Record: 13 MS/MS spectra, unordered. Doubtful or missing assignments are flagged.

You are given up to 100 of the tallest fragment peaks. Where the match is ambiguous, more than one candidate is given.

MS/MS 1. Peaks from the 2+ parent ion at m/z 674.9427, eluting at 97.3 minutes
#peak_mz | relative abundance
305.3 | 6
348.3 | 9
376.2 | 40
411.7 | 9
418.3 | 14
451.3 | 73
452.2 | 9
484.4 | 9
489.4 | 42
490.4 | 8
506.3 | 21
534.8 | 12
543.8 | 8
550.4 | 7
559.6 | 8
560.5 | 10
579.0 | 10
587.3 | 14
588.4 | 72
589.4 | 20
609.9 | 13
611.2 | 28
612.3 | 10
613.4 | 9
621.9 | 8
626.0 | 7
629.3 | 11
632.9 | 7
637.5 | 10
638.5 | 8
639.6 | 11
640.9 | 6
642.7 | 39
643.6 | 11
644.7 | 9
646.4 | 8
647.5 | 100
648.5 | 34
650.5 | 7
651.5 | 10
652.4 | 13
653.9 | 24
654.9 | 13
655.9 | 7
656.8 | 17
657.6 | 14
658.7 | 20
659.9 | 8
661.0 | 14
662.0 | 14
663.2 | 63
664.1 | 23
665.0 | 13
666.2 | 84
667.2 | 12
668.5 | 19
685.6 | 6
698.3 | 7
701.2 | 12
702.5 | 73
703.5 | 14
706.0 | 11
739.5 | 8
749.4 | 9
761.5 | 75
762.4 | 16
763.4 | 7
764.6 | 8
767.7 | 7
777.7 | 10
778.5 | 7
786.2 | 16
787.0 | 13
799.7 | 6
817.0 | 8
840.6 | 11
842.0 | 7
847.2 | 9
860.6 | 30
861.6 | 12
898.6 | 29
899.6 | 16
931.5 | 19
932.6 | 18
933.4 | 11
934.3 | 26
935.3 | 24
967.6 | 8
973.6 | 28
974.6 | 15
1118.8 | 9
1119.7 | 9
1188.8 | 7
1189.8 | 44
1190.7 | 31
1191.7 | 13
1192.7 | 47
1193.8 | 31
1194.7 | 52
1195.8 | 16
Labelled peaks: 647.5 -> y3, 666.2 -> p-H2O²⁺, 761.5 -> y4, 702.5 -> b4, 451.3 -> y1, 588.4 -> b3, 489.4 -> b2, 376.2 -> b1, 648.5 -> y3 iso1, 860.6 -> y5, 898.6 -> b6, 973.6 -> y6, 589.4 -> b3 iso1, 899.6 -> b6 iso1, 762.4 -> y4 iso1, 974.6 -> y6 iso1, 703.5 -> b4 iso1, 861.6 -> y5 iso1, 452.2 -> y1 iso1, 348.3 -> a1, 490.4 -> b2 iso1, 550.4 -> y2, 799.7 -> b5
Proposed peptide: [+304.2071]-ALVNPVK[+304.2071]
Conf.: 0.85
Lower-ranked matches: -
Theoretical neutral mass: 1347.8735 Da | Source protein: Intermembrane lipid transfer protein VPS13B (VPS13B, Q7Z7G8)

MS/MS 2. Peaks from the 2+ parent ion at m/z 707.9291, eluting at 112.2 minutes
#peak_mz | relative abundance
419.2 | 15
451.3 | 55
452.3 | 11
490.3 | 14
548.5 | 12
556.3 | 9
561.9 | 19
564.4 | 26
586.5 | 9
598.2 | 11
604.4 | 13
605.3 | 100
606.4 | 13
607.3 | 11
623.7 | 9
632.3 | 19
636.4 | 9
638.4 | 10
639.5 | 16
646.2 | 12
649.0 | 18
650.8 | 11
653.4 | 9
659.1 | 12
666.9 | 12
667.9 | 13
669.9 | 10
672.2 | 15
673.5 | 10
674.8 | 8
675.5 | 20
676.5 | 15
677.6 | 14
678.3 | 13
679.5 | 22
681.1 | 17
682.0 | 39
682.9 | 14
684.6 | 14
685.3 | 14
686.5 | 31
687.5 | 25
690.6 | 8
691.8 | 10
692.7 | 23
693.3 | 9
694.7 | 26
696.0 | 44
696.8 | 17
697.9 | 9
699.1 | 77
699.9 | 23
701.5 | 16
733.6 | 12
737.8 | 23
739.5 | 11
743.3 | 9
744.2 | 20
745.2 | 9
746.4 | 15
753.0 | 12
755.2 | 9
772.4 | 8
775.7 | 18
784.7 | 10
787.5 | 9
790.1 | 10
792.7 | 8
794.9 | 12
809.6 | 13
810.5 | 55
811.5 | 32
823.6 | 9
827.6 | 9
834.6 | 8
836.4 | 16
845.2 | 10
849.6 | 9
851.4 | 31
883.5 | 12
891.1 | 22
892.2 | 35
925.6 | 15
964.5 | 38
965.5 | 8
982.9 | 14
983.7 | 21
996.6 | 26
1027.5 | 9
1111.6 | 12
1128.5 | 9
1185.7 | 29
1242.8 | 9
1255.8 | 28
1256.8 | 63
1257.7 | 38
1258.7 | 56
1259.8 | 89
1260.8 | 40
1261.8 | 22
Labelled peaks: 605.3 -> b3, 699.1 -> p-H2O²⁺, 451.3 -> y1, 810.5 -> y4, 964.5 -> b6, 811.5 -> y4 iso1, 851.4 -> b5, 996.6 -> y6, 564.4 -> y2, 925.6 -> y5, 419.2 -> b1, 490.3 -> b2, 606.4 -> b3 iso1, 452.3 -> y1 iso1, 965.5 -> b6 iso1
Proposed peptide: [+304.2071]-NADVFLK[+304.2071]
Conf.: 0.40
Lower-ranked matches: -

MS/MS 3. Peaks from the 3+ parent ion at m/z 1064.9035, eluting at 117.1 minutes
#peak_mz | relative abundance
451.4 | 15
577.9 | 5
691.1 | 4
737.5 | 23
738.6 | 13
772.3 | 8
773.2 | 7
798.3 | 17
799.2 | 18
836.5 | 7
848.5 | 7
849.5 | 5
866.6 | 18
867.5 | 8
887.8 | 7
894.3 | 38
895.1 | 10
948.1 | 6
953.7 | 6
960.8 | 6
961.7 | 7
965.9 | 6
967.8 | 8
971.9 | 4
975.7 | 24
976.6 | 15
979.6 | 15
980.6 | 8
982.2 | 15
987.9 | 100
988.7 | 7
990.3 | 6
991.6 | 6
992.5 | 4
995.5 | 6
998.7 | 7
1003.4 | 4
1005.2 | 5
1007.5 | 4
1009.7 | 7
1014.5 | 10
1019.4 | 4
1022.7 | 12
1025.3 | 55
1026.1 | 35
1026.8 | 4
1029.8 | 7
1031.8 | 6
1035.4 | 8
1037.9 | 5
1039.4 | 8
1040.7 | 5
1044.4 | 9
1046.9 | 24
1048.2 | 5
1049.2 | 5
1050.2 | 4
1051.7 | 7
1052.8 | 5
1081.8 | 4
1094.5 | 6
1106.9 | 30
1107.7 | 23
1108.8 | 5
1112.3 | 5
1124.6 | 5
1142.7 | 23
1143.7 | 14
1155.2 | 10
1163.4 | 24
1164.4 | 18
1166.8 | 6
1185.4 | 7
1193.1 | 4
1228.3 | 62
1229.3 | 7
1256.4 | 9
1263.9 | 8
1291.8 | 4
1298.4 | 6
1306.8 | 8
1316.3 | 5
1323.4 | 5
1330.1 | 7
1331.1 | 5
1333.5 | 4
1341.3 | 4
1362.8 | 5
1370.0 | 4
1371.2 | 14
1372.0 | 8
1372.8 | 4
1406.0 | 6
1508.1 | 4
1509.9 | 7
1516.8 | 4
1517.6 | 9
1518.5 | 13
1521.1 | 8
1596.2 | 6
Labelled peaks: nothing assigned
Proposed peptide: no peptide assigned

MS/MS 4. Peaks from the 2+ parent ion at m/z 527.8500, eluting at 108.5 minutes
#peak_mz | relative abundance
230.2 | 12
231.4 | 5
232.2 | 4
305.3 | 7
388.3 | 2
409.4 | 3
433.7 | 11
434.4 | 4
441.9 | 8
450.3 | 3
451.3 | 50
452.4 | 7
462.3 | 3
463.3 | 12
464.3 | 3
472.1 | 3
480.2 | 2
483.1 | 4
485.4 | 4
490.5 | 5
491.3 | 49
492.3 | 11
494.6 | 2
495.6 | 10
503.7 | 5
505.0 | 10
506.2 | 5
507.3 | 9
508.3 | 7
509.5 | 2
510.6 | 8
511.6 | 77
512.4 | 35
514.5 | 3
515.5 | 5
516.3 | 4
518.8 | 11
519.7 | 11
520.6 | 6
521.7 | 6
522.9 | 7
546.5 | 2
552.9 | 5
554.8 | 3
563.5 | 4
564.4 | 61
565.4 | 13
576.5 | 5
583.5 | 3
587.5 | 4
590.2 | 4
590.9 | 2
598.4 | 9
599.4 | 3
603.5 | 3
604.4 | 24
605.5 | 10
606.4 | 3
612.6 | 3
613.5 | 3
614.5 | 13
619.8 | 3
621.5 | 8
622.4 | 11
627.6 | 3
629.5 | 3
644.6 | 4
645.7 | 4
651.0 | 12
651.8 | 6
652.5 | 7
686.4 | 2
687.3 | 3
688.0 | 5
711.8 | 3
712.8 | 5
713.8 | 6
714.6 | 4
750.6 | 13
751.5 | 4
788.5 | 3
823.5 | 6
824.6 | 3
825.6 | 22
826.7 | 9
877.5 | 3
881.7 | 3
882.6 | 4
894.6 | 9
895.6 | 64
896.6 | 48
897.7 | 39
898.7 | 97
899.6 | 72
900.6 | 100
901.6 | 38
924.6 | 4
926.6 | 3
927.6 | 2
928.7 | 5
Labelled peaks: nothing assigned
Proposed peptide: unassigned

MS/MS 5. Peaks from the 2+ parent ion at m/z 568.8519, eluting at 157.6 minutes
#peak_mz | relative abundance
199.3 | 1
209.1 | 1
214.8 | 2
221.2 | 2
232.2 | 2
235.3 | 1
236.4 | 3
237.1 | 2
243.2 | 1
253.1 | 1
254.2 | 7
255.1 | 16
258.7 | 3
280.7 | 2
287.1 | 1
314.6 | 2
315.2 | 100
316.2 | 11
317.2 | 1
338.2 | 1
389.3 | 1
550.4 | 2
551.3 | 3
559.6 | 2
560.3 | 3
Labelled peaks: nothing assigned
Proposed peptide: unassigned

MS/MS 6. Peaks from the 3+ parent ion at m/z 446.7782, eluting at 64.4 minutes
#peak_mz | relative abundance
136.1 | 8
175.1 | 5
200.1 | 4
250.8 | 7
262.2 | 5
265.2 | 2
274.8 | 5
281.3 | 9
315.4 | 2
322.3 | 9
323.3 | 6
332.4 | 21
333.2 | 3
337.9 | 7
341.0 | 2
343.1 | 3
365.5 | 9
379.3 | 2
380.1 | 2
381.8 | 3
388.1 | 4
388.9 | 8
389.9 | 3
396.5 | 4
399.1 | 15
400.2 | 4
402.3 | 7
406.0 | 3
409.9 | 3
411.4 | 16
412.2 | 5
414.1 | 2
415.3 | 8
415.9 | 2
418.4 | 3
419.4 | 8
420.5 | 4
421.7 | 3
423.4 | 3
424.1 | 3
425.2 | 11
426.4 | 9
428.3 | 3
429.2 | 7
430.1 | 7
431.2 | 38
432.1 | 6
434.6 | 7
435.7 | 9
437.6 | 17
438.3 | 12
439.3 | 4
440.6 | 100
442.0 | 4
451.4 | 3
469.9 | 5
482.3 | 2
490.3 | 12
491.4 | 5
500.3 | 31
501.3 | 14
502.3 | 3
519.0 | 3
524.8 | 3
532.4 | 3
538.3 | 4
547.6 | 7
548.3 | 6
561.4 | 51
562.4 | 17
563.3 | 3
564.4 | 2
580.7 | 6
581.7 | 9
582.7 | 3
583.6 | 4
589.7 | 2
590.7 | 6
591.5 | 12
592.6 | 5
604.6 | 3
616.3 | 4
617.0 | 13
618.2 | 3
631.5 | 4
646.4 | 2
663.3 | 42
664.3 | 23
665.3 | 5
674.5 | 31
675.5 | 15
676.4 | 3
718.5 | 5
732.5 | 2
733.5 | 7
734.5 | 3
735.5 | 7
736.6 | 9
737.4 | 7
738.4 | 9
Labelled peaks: nothing assigned
Proposed peptide: no reliable match

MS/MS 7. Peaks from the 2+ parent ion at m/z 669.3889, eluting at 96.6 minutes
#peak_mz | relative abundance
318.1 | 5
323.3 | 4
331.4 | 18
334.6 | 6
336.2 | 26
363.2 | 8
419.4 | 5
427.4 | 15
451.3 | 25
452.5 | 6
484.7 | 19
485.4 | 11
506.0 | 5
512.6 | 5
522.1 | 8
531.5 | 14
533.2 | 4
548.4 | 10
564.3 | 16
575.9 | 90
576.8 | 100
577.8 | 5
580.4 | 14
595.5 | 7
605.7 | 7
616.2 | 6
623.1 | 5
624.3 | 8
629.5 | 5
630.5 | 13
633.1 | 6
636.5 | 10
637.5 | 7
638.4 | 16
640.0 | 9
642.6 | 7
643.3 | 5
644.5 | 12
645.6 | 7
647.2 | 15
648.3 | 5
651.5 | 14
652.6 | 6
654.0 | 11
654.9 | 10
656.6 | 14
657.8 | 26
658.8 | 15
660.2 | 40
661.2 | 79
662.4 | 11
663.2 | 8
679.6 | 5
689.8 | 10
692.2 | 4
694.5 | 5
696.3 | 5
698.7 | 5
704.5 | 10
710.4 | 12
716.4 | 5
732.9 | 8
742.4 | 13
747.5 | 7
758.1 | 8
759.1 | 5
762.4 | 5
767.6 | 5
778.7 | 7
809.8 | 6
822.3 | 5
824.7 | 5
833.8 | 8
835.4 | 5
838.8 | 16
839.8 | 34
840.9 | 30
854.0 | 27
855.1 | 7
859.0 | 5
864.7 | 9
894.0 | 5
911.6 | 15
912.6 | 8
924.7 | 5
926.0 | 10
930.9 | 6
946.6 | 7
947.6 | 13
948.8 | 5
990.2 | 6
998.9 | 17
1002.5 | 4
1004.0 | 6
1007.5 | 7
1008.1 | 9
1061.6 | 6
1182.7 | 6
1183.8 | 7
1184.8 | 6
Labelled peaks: nothing assigned
Proposed peptide: unassigned

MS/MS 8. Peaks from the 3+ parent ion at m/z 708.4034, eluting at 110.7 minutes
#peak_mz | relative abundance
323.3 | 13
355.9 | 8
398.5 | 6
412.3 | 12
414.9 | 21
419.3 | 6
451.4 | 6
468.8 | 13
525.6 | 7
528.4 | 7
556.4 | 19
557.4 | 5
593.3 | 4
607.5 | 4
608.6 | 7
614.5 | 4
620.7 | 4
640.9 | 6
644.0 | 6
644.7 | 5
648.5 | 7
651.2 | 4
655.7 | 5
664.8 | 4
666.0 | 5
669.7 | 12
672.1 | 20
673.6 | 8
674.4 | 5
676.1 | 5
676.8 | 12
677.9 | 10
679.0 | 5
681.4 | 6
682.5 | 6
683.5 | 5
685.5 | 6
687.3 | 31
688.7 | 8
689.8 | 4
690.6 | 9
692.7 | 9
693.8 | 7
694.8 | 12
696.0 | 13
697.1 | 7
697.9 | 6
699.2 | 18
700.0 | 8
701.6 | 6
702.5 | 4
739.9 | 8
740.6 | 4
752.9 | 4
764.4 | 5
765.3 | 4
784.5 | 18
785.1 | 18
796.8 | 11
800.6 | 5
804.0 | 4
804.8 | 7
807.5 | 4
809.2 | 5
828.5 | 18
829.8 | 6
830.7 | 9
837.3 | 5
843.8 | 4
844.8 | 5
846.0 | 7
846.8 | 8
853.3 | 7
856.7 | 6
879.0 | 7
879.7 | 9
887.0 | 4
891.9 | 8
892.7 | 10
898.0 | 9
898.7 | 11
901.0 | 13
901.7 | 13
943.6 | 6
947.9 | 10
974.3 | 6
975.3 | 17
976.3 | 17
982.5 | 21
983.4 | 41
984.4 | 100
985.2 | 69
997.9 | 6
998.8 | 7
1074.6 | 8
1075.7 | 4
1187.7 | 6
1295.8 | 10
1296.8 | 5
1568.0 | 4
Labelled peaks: nothing assigned
Proposed peptide: unidentified

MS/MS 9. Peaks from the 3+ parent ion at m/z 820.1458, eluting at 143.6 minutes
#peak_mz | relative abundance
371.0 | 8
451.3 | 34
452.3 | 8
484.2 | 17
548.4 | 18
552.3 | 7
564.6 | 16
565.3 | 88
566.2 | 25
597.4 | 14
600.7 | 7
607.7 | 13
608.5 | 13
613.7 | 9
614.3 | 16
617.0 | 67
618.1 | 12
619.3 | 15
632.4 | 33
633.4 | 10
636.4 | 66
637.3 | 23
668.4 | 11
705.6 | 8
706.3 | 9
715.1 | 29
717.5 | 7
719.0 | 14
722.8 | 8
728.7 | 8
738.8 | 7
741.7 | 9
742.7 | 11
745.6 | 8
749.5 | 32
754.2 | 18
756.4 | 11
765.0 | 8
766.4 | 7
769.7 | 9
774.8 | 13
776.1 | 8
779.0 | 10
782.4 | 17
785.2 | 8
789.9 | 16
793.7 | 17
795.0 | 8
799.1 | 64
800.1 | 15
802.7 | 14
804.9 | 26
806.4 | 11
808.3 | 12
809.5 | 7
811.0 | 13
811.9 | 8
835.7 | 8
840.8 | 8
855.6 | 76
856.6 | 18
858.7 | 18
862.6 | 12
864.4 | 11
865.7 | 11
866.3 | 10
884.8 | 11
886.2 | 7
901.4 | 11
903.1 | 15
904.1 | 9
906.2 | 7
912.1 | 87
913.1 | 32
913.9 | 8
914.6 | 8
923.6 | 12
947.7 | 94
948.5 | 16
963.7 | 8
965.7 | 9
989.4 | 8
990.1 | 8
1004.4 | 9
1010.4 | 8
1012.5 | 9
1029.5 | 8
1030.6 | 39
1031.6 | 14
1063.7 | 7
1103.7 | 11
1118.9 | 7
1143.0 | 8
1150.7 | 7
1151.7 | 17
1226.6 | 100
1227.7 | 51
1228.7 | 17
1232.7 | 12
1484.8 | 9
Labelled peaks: nothing assigned
Proposed peptide: none found

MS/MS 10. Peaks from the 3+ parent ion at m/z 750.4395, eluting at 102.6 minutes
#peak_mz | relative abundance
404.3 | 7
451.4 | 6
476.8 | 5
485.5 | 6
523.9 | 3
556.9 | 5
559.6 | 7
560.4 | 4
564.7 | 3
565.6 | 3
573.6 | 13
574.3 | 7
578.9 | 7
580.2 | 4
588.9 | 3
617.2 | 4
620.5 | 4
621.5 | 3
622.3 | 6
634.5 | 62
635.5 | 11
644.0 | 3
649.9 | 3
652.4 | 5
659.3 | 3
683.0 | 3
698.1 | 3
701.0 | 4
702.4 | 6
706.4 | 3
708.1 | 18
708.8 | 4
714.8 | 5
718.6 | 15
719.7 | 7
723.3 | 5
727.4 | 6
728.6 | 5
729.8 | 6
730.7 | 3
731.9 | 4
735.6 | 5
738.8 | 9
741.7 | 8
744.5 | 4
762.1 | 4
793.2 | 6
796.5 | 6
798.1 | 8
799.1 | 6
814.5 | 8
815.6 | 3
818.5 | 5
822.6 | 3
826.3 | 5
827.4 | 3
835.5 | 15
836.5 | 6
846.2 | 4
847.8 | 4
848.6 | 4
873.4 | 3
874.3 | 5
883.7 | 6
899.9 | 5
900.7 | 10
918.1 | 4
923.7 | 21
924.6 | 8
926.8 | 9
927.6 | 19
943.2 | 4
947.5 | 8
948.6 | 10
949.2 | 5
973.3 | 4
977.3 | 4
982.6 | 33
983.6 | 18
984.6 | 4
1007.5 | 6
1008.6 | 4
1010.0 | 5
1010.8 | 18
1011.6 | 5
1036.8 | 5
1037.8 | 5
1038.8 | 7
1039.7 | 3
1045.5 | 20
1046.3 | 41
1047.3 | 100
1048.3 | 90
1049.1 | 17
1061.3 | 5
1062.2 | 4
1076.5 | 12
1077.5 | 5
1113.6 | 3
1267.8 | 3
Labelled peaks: 634.5 -> b6²⁺, 982.6 -> y6, 923.7 -> y11²⁺, 983.6 -> y6 iso1, 708.1 -> y7²⁺, 718.6 -> b8²⁺, 835.5 -> b5 or b10²⁺, 814.5 -> y4, 404.3 -> b1, 727.4 -> y3, 451.4 -> y1, 815.6 -> y4 iso1, 1267.8 -> b6
Proposed peptide: [+304.2071]-VTC[+57.0215]GIK[+304.2071]PASFEK[+304.2071]
Conf.: 0.95
Lower-ranked matches: -
Theoretical neutral mass: 2248.3071 Da | Source protein: Serine/threonine-protein kinase WNK2 (WNK2, Q9Y3S1)

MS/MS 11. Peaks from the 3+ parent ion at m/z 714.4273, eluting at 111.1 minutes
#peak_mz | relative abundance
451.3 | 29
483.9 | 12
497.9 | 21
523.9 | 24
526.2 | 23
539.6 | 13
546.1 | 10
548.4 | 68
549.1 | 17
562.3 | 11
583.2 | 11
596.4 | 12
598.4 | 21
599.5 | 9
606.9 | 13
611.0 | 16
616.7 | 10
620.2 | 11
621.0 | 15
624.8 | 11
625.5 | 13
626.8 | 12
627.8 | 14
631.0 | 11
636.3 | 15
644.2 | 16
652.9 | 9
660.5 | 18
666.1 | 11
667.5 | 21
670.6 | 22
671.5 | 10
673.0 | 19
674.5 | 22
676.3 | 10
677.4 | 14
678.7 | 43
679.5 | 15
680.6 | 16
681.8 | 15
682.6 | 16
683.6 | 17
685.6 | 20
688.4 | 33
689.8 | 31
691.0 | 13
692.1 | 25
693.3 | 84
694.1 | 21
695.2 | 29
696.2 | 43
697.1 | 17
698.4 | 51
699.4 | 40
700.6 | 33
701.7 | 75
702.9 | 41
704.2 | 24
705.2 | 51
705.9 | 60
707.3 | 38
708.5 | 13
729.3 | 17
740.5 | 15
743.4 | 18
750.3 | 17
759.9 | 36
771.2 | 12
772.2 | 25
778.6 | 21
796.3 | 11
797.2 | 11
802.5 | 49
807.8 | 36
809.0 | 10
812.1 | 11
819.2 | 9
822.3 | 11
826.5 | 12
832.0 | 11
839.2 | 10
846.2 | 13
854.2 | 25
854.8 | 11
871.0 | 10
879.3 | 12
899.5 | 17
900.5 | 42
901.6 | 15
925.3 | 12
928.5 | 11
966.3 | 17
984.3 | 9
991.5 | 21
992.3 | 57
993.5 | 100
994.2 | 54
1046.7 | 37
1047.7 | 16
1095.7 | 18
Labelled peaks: 548.4 -> b5²⁺, 707.3 -> b8²⁺, 1046.7 -> y6, 451.3 -> y1, 523.9 -> y6²⁺, 674.5 -> y9²⁺, 598.4 -> y2, 1095.7 -> b5, 729.3 -> y3, 1047.7 -> y6 iso1, 846.2 -> b10²⁺, 625.5 -> b7²⁺, 631.0 -> y8²⁺, 599.5 -> y2 iso1
Proposed peptide: [+304.2071]-K[+304.2071]GSLTPGYMFK[+304.2071]
Conf.: 0.75
Lower-ranked matches: -

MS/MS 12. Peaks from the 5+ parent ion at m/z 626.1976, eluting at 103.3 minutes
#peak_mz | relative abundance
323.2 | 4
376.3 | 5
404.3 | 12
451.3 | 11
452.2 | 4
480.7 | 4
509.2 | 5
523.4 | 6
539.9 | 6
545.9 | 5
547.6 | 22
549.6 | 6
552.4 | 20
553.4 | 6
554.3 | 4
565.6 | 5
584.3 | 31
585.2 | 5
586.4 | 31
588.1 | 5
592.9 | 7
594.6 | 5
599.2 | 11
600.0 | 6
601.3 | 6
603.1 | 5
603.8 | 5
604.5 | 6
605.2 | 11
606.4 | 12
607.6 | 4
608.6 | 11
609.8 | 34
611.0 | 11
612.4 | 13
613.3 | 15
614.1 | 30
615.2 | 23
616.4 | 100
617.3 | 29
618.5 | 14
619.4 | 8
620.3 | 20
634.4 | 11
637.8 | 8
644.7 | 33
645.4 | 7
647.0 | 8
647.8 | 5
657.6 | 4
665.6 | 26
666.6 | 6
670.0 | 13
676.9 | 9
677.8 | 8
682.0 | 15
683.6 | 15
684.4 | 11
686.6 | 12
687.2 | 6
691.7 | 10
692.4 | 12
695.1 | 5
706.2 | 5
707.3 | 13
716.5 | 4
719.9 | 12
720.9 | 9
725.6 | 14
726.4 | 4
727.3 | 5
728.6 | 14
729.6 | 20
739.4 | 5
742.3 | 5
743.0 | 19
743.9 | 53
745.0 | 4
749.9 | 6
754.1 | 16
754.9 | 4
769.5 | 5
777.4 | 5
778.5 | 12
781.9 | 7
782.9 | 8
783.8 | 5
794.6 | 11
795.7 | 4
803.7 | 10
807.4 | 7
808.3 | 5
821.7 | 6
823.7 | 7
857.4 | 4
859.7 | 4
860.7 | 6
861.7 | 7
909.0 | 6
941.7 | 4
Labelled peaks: 586.4 -> b8³⁺, 614.1 -> b6²⁺, 665.6 -> y3, 552.4 -> y2, 404.3 -> b1, 686.6 -> y9²⁺, 451.3 -> y1, 794.6 -> y4 or b5, 666.6 -> y3 iso1, 553.4 -> y2 iso1, 941.7 -> y5, 452.2 -> y1 iso1
Proposed peptide: [+304.2071]-VPPPVK[+304.2071]PK[+304.2071]PPVHFEITK[+304.2071]
Conf.: 0.80
Lower-ranked matches: -

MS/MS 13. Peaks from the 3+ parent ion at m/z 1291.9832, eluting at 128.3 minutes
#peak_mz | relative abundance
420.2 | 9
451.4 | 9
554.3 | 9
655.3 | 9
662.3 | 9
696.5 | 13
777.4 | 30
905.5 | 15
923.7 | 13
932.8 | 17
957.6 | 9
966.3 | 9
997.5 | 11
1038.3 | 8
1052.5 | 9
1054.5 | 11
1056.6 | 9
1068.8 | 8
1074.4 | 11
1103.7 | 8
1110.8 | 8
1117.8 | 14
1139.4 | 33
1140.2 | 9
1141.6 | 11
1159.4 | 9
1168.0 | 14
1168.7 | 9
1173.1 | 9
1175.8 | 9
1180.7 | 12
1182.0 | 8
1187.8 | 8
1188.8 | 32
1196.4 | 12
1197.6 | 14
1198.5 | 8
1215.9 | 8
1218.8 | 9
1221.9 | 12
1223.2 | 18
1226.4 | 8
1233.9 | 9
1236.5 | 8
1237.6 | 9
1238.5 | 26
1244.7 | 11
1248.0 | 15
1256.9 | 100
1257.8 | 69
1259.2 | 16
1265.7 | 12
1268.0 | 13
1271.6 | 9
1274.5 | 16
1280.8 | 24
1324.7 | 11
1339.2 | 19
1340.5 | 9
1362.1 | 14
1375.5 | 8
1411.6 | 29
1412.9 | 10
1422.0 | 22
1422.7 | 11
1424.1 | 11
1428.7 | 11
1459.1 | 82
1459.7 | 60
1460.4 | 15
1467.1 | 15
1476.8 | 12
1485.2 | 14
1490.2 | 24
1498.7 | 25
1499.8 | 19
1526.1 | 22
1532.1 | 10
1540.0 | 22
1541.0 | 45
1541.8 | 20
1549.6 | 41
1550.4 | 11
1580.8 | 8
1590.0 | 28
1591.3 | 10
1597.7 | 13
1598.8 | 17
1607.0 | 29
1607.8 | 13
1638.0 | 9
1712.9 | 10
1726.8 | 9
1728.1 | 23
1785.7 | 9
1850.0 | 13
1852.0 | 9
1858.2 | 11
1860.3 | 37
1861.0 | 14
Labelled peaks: nothing assigned
Proposed peptide: no confident match

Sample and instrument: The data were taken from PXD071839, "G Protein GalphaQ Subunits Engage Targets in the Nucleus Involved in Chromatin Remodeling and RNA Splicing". Derived from Homo sapiens. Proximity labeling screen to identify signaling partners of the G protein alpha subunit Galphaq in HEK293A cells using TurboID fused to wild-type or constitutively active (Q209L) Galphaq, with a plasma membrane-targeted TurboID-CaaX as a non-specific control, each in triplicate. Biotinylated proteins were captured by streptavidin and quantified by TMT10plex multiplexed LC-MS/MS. Recorded for this sample: strain: HEK293A; material: cells; extract: streptavidin pulldown of biotinylated proteins; multiplexed conditions: Galphaq(Q209L)-TurboID, Galphaq(wild type)-TurboID, TurboID-CaaX control. The digest was prepared with trypsin. The mass spectrometer used was Orbitrap Fusion, with CID as the fragmentation method. Fragments were measured at unit resolution, so match them within 0.5 m/z.